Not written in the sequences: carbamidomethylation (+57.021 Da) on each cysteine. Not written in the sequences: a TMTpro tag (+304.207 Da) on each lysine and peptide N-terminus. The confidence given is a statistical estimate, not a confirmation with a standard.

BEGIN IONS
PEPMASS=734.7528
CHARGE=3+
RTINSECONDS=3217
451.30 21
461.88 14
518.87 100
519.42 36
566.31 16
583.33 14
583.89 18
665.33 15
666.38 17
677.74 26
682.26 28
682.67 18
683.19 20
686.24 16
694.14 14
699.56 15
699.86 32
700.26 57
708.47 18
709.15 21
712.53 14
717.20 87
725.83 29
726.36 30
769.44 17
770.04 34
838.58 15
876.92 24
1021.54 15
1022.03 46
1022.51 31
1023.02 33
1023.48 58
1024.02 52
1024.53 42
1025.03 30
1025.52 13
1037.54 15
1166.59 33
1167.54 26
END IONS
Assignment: KALDEAEGDVDK 0.99
PTMs: only the fixed ones | Chemical formula: C77[13C]21H163N17[15N]6O32 | Monoisotopic mass: 2201.2361 Da | Mass error: +0.2 ppm | Explained intensity: 29% | Precursor neutral mass: 2201.237 Da | Order taken from the database: K1-D4, A6-D9
Fragment assignments: y(1)+ at 451.30, b(4)++ at 518.87, y(7)++ at 519.42, y(2)+ at 566.31, b(5)++ at 583.33, y(8)++ at 583.89, y(3)+ at 665.33, b(9)++ at 769.44, b(11)++ at 876.92, y(7)+ at 1037.54, y(8)+ at 1166.59, y(8)+ isotope at 1167.54

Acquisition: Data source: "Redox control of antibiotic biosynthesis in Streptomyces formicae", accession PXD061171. Source species: Streptomyces formicae. The sample: material: whole-cell biomass; medium: SFM agar; time: 5 days growth. Proteolysis was carried out with trypsin. Instrument: Orbitrap Eclipse, CID. Fragment m/z values are accurate only to about 0.5.